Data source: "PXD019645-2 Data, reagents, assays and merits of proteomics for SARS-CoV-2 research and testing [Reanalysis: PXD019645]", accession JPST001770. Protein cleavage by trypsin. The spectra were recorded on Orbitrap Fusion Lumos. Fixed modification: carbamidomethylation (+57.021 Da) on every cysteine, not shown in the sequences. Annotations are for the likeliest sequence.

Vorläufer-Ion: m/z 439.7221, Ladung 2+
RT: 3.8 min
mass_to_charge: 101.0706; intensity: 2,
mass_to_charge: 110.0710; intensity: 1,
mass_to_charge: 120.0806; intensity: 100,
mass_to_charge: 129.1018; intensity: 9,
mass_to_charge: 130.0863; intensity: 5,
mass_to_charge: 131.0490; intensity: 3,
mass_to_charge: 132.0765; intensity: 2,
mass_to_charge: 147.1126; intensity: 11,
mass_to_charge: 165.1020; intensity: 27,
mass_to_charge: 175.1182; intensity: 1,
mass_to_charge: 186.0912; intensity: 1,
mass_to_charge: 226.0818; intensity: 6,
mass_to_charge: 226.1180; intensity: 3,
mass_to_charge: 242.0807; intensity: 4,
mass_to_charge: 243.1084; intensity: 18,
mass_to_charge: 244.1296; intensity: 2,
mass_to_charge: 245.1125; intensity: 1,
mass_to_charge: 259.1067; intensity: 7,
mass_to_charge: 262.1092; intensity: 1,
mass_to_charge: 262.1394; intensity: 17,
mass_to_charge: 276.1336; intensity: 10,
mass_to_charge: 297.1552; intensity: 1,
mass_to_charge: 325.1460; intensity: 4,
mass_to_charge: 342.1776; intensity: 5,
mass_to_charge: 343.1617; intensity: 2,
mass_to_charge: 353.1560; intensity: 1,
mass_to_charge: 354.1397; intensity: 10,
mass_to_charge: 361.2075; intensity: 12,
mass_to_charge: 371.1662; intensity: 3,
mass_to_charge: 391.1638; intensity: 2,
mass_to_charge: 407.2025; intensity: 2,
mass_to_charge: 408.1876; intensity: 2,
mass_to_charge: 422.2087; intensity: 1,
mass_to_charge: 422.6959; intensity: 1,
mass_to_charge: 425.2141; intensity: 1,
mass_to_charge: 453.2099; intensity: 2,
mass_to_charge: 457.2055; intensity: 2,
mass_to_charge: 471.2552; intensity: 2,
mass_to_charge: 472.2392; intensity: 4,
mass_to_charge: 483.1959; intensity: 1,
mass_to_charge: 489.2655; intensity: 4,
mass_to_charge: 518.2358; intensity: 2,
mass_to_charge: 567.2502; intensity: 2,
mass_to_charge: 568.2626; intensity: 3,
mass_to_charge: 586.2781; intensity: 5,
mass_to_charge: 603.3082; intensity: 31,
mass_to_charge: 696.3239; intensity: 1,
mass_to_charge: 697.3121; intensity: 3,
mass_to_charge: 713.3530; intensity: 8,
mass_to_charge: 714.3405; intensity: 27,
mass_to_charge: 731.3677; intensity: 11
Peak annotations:
- 147.1126: y1+
- 262.1394: y2+
- 361.2075: y3+
- 489.2655: y4+
- 603.3082: y5+
- 731.3677: y6+
- 276.1336: b2+
- 518.2358: b4+
- 129.1018: y1-H2O+
- 130.0863: y1-NH3+
- 244.1296: y2-H2O+
- 245.1125: y2-NH3+
- 471.2552: y4-H2O+
- 472.2392: y4-NH3+
- 586.2781: y5-NH3+
- 713.3530: y6-H2O+
- 714.3405: y6-NH3+
- 259.1067: b2-NH3+
- 243.1084: internal-QN
- 342.1776: internal-NQV
- 343.1617: internal-QVD
- 371.1662: internal-QNQ
- 457.2055: internal-NQVD
- 101.0706: immonium Q
- 120.0806: immonium F
Proposed sequence: FQNQVDK
Estimated confidence: 99%
Theoretical neutral mass: 877.4294 Da
Mass error: +0.3 ppm
Share of listed intensity explained: 77%
Cleavages seen: 6 of 6
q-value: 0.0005
Observed mass: 877.430 Da
Order taken from the database: none